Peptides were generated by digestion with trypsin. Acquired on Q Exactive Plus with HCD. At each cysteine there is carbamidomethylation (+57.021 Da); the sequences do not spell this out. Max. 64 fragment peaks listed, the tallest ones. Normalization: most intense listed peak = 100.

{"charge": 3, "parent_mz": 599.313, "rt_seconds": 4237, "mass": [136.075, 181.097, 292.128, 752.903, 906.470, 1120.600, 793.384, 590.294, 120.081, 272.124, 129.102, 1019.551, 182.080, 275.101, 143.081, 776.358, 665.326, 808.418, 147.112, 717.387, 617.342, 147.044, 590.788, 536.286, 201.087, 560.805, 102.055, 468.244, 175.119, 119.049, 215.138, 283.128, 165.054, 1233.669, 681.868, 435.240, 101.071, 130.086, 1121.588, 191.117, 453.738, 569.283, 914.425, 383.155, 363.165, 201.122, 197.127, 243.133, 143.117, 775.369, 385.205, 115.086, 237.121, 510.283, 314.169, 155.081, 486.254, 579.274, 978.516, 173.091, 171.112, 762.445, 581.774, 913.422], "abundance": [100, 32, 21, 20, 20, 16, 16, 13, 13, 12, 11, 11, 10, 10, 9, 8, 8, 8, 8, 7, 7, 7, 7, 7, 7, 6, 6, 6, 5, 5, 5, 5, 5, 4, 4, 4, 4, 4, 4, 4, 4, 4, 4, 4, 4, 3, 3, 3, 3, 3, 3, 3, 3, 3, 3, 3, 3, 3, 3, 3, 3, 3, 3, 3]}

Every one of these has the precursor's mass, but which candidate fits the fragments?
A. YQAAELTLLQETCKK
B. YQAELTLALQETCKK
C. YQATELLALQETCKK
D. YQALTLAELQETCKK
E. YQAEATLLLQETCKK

Candidate A, YQAAELTLLQETCKK. The number of matched b and y ions is 17 for A, 11 for B, 11 for C, 11 for D and 15 for E.

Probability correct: 99%
Fragment assignments:
136.075 → Y immonium
292.128 → b2
752.903 → y13 2+
906.470 → y7
1120.600 → y9
793.384 → y6
272.124 → AAE internal
129.102 → y1-H2O
1019.551 → y8
275.101 → b2-NH3
143.081 → AA internal
776.358 → y6-NH3
665.326 → y5
808.418 → y14-NH3 2+
147.112 → y1
717.387 → y12 2+
617.342 → y10 2+
536.286 → y4
201.087 → AE internal
560.805 → y9 2+
102.055 → E immonium
215.138 → LT internal
681.868 → y11 2+
435.240 → y3
101.071 → Q immonium
130.086 → y1-NH3
453.738 → y7 2+
363.165 → b3
197.127 → LT-H2O internal
243.133 → EL internal
775.369 → y6-H2O
385.205 → AAEL internal
115.086 → AA-CO internal
510.283 → y8 2+
314.169 → AEL internal
173.091 → AE-CO internal